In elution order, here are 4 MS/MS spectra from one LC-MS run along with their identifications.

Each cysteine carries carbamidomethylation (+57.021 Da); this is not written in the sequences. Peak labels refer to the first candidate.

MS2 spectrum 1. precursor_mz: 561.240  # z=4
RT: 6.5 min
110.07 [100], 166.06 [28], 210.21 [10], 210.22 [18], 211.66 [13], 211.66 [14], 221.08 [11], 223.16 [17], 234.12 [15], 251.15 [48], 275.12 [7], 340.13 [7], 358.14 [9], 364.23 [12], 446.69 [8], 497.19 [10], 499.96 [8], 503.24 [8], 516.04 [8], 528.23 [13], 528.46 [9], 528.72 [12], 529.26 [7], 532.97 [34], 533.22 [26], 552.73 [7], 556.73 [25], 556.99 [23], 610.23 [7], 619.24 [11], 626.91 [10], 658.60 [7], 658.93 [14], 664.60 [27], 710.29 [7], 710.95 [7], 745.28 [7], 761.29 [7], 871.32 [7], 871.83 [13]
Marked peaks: 110.07 imm(H) | 221.08 y2 | 223.16 a2 | 251.15 b2 | 275.12 int(HH) | 340.13 y3-H2O | 358.14 y3 | 364.23 b3 | 497.19 y12 3+ | 503.24 b8 2+ | 532.97 y17 4+ | 533.22 y17 4+ 13C | 556.73 parent-H2O 4+ | 556.99 parent-NH3 4+ | 610.23 y10-H2O 2+ | 619.24 y10 2+ | 626.91 y15 3+ | 664.60 y16 3+ | 710.29 y17 3+ | 745.28 y12 2+ | 761.29 y6 | 871.32 y14 2+ | 871.83 y14 2+ 13C
First choice: IHIHHDHDHHSDHEHHSD - 99%
Share of listed intensity explained: 69% | Bonds covered: 9 of 17 | Protein match: Zinc transporter ZIP6 (SLC39A6, Q13433) | Taxon: Homo sapiens

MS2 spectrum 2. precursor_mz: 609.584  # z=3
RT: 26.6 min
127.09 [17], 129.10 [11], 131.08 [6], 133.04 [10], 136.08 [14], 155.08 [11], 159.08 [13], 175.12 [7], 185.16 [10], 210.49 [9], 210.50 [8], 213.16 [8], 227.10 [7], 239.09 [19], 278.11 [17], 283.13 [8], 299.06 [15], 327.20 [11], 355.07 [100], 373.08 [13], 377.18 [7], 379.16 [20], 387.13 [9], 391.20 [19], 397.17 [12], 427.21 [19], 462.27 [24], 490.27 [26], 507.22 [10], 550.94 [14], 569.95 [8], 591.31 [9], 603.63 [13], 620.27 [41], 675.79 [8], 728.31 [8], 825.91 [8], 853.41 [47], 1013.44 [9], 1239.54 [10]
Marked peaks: 133.04 imm(C(cam)) | 175.12 y1 | 387.13 int(PEC) | 427.21 y7 2+ | 507.22 y8 2+ | 620.27 y10 2+ | 675.79 y11-H2O 2+ | 728.31 y12 2+ | 853.41 y7 | 1013.44 y8 | 1239.54 y10
First choice: PNCSEPECPGNCHLR - 90%
Share of listed intensity explained: 28% | Bonds covered: 5 of 14 | Protein match: Tenascin (TNC, P24821) | Taxon: Homo sapiens

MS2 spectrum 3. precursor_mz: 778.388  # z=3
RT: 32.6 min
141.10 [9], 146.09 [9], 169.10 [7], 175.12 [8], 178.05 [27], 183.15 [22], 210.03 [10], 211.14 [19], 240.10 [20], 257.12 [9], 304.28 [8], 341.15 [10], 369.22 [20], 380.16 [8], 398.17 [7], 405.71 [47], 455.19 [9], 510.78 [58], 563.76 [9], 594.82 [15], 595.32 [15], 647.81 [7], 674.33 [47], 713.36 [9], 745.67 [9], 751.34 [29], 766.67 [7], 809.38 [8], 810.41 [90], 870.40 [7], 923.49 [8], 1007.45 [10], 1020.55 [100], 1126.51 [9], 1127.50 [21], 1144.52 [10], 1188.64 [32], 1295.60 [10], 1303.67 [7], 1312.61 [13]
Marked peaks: 141.10 int(PA-CO) | 169.10 int(PA) | 175.12 y1 | 183.15 int(PL-CO) | 211.14 int(PL) | 369.22 y3 | 405.71 y7 2+ | 510.78 y9 2+ | 594.82 y11 2+ | 595.32 y11 2+ 13C | 713.36 y6 | 810.41 y7 | 923.49 y8 | 1020.55 y9 | 1188.64 y11 | 1295.60 b13-H2O | 1303.67 y12
First choice: (carb)-M(ox)PGKTKADAADPAPLPSQEPPR - 90%
Share of listed intensity explained: 61% | Bonds covered: 8 of 21 | Protein match: AT-rich interactive domain-containing protein 5A (ARID5A, Q03989) | Taxon: Homo sapiens

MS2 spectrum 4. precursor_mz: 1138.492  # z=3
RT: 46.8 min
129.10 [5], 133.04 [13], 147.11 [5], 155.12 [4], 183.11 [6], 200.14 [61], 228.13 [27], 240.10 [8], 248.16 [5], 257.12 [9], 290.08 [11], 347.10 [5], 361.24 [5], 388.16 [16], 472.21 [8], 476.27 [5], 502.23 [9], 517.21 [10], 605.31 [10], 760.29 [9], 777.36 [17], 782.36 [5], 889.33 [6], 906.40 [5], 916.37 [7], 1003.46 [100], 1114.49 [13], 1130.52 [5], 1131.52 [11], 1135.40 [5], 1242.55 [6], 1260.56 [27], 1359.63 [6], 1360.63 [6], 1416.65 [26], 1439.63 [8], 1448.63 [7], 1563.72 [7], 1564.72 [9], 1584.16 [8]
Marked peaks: 129.10 y1-H2O | 133.04 a1 | 147.11 y1 | 200.14 int(NI-CO) | 228.13 int(NI) | 248.16 y2 | 290.08 int(CE) | 347.10 int(CEG) | 361.24 y3 | 388.16 int(NIC) | 476.27 y4 | 502.23 y9 2+ | 517.21 int(NICE) | 605.31 y5 | 777.36 y7 | 782.36 y14 2+ | 906.40 y8 | 1003.46 y9 | 1114.49 y10-NH3 | 1131.52 y10 | 1242.55 y11-H2O | 1260.56 y11 | 1359.63 y12 | 1360.63 y12 13C | 1416.65 y13 | 1563.72 y14 | 1564.72 y14 13C
First choice: CKGKNICEGGEEMDNKFGVEQPEGDEDLTK - 90%
Share of listed intensity explained: 82% | Bonds covered: 13 of 29 | Protein match: DNA-directed RNA polymerase II subunit RPB1 (POLR2A, P24928) | Taxon: Homo sapiens

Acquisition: The sample originates from Homo sapiens. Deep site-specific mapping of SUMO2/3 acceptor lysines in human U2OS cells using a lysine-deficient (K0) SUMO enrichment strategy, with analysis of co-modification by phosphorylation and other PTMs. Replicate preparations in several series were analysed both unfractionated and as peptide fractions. Fragmentation method: HCD.